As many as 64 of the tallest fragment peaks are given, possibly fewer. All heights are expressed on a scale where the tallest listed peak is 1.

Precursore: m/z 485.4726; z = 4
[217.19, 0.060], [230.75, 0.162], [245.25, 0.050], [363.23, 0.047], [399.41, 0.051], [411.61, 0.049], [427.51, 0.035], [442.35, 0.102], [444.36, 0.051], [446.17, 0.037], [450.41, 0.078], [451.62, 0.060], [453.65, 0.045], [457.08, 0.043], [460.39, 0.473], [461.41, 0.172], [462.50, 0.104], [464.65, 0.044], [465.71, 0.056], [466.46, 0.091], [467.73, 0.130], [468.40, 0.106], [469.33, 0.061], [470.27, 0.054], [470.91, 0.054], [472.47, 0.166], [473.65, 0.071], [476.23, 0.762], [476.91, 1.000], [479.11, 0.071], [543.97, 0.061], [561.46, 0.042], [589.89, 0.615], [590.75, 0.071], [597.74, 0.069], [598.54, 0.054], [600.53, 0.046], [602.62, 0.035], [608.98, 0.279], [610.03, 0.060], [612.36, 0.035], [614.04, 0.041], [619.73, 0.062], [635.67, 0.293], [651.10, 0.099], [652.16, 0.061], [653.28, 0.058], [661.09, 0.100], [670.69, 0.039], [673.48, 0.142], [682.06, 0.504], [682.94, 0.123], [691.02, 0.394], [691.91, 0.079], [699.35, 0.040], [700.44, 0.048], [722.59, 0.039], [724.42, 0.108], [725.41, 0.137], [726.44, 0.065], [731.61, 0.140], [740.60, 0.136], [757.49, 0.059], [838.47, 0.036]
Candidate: DGSHIEYFHMYVPTDK
Probability correct: 0.99
Molecular formula: C88H123N21O27S
Calculated monoisotopic mass: 1937.8618 Da
Precursor mass error: -0.3 ppm
Explained intensity: 38%
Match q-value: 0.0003
Organism: Magallana gigas
Observed mass: 1937.861 Da
Fragment ions:
[217.19, 0.060] ?, [230.75, 0.162] y4^2, [245.25, 0.050] ?, [363.23, 0.047] y3, [399.41, 0.051] ?, [411.61, 0.049] ?, [427.51, 0.035] ?, [442.35, 0.102] y4-H2O, [444.36, 0.051] ?, [446.17, 0.037] ?, [450.41, 0.078] ?, [451.62, 0.060] ?, [453.65, 0.045] ?, [457.08, 0.043] ?, [460.39, 0.473] y4, [461.41, 0.172] y4 13C, [462.50, 0.104] ?, [464.65, 0.044] ?, [465.71, 0.056] ?, [466.46, 0.091] b8-H2O^2, [467.73, 0.130] ?, [468.40, 0.106] ?, [469.33, 0.061] ?, [470.27, 0.054] ?, [470.91, 0.054] ?, [472.47, 0.166] ?, [473.65, 0.071] ?, [476.23, 0.762] ?, [476.91, 1.000] ?, [479.11, 0.071] ?, [543.97, 0.061] ?, [561.46, 0.042] ?, [589.89, 0.615] y14^3, [590.75, 0.071] ?, [597.74, 0.069] ?, [598.54, 0.054] ?, [600.53, 0.046] ?, [602.62, 0.035] ?, [608.98, 0.279] y15^3 or b10^2, [610.03, 0.060] ?, [612.36, 0.035] ?, [614.04, 0.041] ?, [619.73, 0.062] ?, [635.67, 0.293] ?, [651.10, 0.099] y10^2, [652.16, 0.061] ?, [653.28, 0.058] ?, [661.09, 0.100] ?, [670.69, 0.039] ?, [673.48, 0.142] ?, [682.06, 0.504] b11-H2O^2, [682.94, 0.123] ?, [691.02, 0.394] b11^2, [691.91, 0.079] ?, [699.35, 0.040] ?, [700.44, 0.048] ?, [722.59, 0.039] ?, [724.42, 0.108] ?, [725.41, 0.137] ?, [726.44, 0.065] ?, [731.61, 0.140] b12-H2O^2, [740.60, 0.136] b12^2, [757.49, 0.059] ?, [838.47, 0.036] ?

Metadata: Sample organism: Magallana gigas. Conditions of this sample: material: gill mitochondria; extract: phosphoprotein-enriched mitochondrial proteins. Cleaved with trypsin. Fragment masses are of low resolution, good to about 0.5 m/z.